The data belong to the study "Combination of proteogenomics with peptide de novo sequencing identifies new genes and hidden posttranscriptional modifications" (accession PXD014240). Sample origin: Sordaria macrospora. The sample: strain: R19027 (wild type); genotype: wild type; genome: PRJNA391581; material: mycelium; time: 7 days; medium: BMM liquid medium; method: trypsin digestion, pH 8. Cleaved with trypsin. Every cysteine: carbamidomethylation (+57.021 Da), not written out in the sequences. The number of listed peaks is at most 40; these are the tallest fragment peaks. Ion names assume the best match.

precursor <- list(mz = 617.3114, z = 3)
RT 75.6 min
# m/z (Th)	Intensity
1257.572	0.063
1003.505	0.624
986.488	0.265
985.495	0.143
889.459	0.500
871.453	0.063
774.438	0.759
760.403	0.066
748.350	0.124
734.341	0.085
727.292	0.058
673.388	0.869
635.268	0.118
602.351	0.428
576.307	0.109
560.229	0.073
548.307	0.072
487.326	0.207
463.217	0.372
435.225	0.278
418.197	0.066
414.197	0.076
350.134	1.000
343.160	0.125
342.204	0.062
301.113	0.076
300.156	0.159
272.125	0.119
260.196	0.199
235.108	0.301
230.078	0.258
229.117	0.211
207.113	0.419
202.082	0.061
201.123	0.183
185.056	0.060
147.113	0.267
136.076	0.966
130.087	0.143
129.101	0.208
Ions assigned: b3 at 350.134; immonium Y at 136.076; y6 at 673.388; y7 at 774.438; y9 at 1003.505; y8 at 889.459; y5 at 602.351; a2 at 207.113; b4 at 463.217; b2 at 235.108; a4 at 435.225; y1 at 147.113; y9-NH3 at 986.488; internal ND at 230.078; internal DL at 229.117; y1-H2O at 129.101; y4 at 487.326; y2 at 260.196; internal DL-CO at 201.123; internal ADL at 300.156; y1-NH3 at 130.087; y9-H2O at 985.495; internal DNL at 343.160; b7 at 748.350; internal DGV at 272.125; b5 at 576.307; internal ADN at 301.113; internal ADNL at 414.197; a5 at 548.307; y8-H2O at 871.453; internal DLI at 342.204; internal ND-CO at 202.082
Candidate peptides: {"YADLIDGVNDTADNLLK": "99%"}
PTMs: none; Calculated mass: 1848.9105 Da; Precursor mass error: +1.0 ppm; Cleavages seen: 13 of 16; Source protein: inositol-3-phosphate synthase (SMACR_06543, A0A8S8ZXD5); Location: 257-273; Taxon: Sordaria macrospora